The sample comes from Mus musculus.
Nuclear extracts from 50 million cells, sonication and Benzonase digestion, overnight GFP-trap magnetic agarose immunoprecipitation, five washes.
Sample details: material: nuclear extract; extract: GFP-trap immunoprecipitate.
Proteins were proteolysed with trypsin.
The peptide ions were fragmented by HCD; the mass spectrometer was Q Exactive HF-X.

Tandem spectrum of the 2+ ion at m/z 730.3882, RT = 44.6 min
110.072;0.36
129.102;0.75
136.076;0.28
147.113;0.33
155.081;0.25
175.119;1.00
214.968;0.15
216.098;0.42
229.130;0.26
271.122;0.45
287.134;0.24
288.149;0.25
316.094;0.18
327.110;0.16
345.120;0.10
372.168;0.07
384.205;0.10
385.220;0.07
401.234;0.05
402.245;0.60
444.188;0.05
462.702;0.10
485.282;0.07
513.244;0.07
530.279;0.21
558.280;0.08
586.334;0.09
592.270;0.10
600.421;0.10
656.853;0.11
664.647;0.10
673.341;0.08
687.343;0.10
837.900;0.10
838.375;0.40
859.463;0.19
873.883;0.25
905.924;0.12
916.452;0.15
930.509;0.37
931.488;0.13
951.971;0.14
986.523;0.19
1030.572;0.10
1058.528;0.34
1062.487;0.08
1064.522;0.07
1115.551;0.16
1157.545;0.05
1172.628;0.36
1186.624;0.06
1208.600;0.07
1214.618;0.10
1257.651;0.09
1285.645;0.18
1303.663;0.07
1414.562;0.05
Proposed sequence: MRLEASQLEGVAR (near certain, 99%)
Modified residues: none
Elemental formula: C60H106N20O20S
Calculated mass: 1458.7613 Da
Error: +0.4 ppm
Intensity explained: 50%
Bond coverage: 8 of 12
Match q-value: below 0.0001
Source protein: Msx2-interacting protein (Spen, Q62504)
Position in protein: 3533-3545
Neutral mass: 1458.762 Da
Residues whose order the peaks leave open: M1-R2, S6-E9
Fragment assignments:
110.072;0.36 = unassigned
129.102;0.75 = unassigned
136.076;0.28 = unassigned
147.113;0.33 = unassigned
155.081;0.25 = unassigned
175.119;1.00 = y1
214.968;0.15 = unassigned
216.098;0.42 = int. SQ
229.130;0.26 = y2-NH3
271.122;0.45 = b2-NH3
287.134;0.24 = int. ASQ
288.149;0.25 = b2
316.094;0.18 = unassigned
327.110;0.16 = unassigned
345.120;0.10 = unassigned
372.168;0.07 = unassigned
384.205;0.10 = b3-NH3
385.220;0.07 = y4-NH3
401.234;0.05 = b3
402.245;0.60 = y4
444.188;0.05 = unassigned
462.702;0.10 = unassigned
485.282;0.07 = unassigned
513.244;0.07 = b4-NH3
530.279;0.21 = b4
558.280;0.08 = b10²⁺
586.334;0.09 = unassigned
592.270;0.10 = unassigned
600.421;0.10 = unassigned
656.853;0.11 = unassigned
664.647;0.10 = unassigned
673.341;0.08 = unassigned
687.343;0.10 = unassigned
837.900;0.10 = unassigned
838.375;0.40 = unassigned
859.463;0.19 = y8
873.883;0.25 = unassigned
905.924;0.12 = unassigned
916.452;0.15 = unassigned
930.509;0.37 = y9
931.488;0.13 = unassigned
951.971;0.14 = unassigned
986.523;0.19 = unassigned
1030.572;0.10 = unassigned
1058.528;0.34 = b9
1062.487;0.08 = unassigned
1064.522;0.07 = unassigned
1115.551;0.16 = b10
1157.545;0.05 = unassigned
1172.628;0.36 = y11
1186.624;0.06 = a11
1208.600;0.07 = unassigned
1214.618;0.10 = b11
1257.651;0.09 = unassigned
1285.645;0.18 = b12
1303.663;0.07 = unassigned
1414.562;0.05 = unassigned